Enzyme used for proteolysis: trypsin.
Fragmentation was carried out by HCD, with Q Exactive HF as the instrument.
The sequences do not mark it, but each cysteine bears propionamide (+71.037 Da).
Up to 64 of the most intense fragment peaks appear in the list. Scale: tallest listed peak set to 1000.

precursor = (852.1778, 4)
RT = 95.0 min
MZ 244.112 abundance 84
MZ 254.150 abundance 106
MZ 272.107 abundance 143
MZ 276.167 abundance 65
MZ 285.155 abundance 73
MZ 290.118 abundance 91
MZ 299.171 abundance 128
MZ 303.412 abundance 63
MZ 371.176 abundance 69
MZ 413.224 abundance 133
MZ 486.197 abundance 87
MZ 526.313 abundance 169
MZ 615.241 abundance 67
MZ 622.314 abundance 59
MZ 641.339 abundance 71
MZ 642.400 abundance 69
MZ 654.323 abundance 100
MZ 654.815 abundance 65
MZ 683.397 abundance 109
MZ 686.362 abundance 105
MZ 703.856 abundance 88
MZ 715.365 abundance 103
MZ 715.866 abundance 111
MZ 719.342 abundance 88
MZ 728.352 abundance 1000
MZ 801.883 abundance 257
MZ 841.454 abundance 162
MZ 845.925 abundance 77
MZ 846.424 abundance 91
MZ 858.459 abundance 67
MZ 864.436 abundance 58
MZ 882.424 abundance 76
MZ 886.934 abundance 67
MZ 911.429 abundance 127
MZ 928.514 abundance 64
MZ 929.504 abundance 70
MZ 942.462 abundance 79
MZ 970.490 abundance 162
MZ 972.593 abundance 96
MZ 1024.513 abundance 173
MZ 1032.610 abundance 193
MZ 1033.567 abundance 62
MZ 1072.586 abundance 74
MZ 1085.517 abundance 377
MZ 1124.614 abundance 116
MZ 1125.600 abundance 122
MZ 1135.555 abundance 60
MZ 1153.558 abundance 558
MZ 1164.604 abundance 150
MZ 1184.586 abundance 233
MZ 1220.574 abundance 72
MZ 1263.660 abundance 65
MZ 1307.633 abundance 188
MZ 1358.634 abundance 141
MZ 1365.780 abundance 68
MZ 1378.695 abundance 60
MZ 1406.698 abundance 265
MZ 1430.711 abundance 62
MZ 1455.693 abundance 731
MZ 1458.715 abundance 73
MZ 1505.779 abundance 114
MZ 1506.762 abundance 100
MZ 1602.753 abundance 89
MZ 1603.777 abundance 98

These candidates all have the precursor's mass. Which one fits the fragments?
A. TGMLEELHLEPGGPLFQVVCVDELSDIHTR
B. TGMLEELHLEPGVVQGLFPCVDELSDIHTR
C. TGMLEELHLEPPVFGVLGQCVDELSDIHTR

It is B, TGMLEELHLEPGVVQGLFPCVDELSDIHTR. How many b and y ions match? 15 for A, 24 for B and 13 for C.

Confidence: 99%
Assignments: 276.167 (y2) | 413.224 (y3) | 526.313 (y4) | 641.339 (y5) | 841.454 (y7) | 970.490 (y8) | 1085.517 (y9) | 1184.586 (y10) | 1358.634 (y11) | 1455.693 (y12) | 728.352 (y12^2) | 1602.753 (y13) | 801.883 (y13^2) | 886.934 (y15^2) | 290.118 (b3) | 911.429 (b8) | 1024.513 (b9) | 1153.558 (b10) | 1307.633 (b12) | 654.323 (b12^2) | 1406.698 (b13) | 703.856 (b13^2) | 1505.779 (b14) | 845.925 (b16^2) | 719.342 (y12-H2O^2) | 942.462 (y16-NH3^2) | 272.107 (b3-H2O) | 1135.555 (b10-H2O) | 1378.695 (a13) | 254.150 (int(PGV)) | 285.155 (int(VQG)) | 299.171 (int(QGL)) | 371.176 (int(PCV)) | 615.241 (int(PCVDE)) | 846.424 (b16^2 13C)